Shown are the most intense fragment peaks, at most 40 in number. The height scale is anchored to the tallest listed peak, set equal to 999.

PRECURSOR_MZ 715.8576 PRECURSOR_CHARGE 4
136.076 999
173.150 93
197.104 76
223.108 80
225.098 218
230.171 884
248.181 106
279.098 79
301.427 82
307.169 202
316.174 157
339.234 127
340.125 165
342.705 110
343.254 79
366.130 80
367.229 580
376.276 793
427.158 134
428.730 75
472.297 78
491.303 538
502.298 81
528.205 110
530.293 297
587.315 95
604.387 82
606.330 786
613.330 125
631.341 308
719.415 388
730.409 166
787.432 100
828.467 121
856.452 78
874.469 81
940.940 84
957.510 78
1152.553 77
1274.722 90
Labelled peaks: [(136.08, "imm Y"), (230.17, "whole tag"), (376.28, "y_1"), (606.33, "y_3"), (367.23, "b_1"), (491.30, "y_2"), (719.42, "y_4"), (631.34, "b_3"), (530.29, "b_2"), (225.10, "int. SH"), (307.17, "b_3-H2O++"), (730.41, "b_4"), (340.13, "int. HSD"), (316.17, "b_3++"), (427.16, "int. SHSD"), (339.23, "a_1"), (613.33, "b_3-H2O"), (787.43, "b_5"), (874.47, "b_6"), (502.30, "a_2"), (366.13, "int. SYD"), (279.10, "int. YD"), (856.45, "b_6-H2O"), (1152.55, "b_8"), (197.10, "int. SH-CO"), (428.73, "b_6-H2O++")]
Peptide matches: {"(tmt)-HYTVGSYDSLTSHSDYVIDDK(tmt)": "secure"}
PTMs: a TMT 6/10/11-plex tag on the N-terminus and a TMT 6/10/11-plex tag on K21 | Theoretical neutral mass: 2859.3969 Da | Error: +1.5 ppm | Bonds covered: 11 of 20 | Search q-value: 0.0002 | Species: Mus musculus

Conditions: The analysed material came from Mus musculus. Proteins were proteolysed with trypsin. The measurements used Q Exactive HF as the mass spectrometer and HCD for fragmentation.